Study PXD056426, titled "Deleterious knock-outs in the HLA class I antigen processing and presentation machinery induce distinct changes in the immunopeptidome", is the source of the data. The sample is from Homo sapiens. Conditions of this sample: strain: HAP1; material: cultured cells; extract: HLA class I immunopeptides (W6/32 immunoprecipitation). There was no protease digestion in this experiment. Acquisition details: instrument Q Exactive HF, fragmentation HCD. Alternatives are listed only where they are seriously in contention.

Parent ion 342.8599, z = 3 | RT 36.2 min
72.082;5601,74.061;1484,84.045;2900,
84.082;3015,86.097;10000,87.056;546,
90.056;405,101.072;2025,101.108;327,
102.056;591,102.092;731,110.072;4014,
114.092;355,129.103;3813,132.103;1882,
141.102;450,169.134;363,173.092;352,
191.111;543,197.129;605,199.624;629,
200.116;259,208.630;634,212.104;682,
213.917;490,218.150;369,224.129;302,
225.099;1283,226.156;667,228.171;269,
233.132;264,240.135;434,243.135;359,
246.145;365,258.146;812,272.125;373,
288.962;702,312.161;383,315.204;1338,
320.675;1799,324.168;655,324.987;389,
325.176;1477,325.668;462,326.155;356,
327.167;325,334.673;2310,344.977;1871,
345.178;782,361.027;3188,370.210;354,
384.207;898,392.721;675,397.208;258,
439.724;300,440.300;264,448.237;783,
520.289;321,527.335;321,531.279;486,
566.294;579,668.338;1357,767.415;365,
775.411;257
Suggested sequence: KESVSHVQL
Confidence: secure
Alternative assignments: none in contention
PTMs: none | Precursor mass error: +7.1 ppm | Intensity explained: 60% | Backbone bonds with an ion: 6 of 8 | Protein match: WD repeat-containing protein 27 (WDR27, A2RRH5) | Precursor neutral mass: 1025.558 Da
Peaks accounted for: 86.097 = imm. L/I, 72.082 = imm. V, 110.072 = imm. H, 84.082 = imm. K-NH3, 84.045 = imm. E-H2O, 334.673 = b6^2, 101.072 = imm. Q, 132.103 = y1, 668.338 = b6, 225.099 = internal SH, 384.207 = b7^2, 258.146 = b2, 448.237 = b8^2, 345.178 = b3, 324.168 = internal VSH, 102.056 = imm. E, 566.294 = y5-NH3, 531.279 = b5, 325.668 = b6-H2O^2, 240.135 = b2-H2O, 243.135 = y2-NH3, 114.092 = y1-H2O, 173.092 = b3^2, 101.108 = a1, 327.167 = b3-H2O, 439.724 = b8-NH3^2